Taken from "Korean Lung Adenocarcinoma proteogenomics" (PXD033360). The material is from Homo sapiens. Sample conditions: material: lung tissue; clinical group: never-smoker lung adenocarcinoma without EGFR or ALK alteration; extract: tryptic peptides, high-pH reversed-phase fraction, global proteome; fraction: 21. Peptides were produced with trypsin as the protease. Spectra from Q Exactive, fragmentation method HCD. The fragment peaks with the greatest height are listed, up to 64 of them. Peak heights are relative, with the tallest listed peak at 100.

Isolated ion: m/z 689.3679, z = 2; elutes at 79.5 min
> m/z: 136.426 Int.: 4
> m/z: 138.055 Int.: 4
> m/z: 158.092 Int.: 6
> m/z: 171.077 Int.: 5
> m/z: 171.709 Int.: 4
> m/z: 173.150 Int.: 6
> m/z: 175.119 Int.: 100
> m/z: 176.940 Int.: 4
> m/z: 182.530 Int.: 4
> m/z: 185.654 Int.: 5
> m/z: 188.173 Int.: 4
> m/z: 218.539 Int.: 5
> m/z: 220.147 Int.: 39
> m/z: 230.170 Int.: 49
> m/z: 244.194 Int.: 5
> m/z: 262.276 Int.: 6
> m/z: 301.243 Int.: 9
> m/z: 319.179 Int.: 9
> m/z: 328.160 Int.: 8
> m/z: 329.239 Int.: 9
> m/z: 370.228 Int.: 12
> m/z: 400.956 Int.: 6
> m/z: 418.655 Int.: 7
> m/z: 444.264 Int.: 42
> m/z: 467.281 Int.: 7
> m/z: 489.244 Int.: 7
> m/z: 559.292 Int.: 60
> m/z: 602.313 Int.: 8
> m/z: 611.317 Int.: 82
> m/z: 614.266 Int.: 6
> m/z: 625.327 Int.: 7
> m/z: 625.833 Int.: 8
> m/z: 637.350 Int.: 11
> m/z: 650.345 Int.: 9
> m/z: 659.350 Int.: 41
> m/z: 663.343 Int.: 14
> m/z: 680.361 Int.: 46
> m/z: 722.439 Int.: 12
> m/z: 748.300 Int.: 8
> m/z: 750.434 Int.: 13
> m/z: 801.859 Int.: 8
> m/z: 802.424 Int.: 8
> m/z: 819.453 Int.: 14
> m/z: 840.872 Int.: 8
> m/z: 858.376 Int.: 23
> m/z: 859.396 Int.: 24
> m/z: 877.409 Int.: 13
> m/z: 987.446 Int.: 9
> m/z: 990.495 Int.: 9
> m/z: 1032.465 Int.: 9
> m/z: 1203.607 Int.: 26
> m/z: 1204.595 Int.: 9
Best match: [TMT6plex]-VDDSSGSIGRR
Chance of being right: 98%
Modified residues: a TMT 6/10/11-plex tag on the N-terminus
Formula: C52[13C]4H97N18[15N]O21
Precursor mass error: +0.1 ppm
Explained intensity: 52%
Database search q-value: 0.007
Species: Homo sapiens
Precursor neutral mass: 1376.721 Da
Marked peaks: 158.09: y1-NH3, 175.12: y1, 230.17: cleaved tag, 301.24: a1, 329.24: b1, 370.23: y3-H2O, 444.26: b2, 559.29: b3, 602.31: b10^2, 680.36: precursor-H2O^2, 802.42: y8-NH3, 819.45: y8, 859.40: b7-H2O, 877.41: b7, 990.50: b8, 1032.47: y10-NH3, 1203.61: b10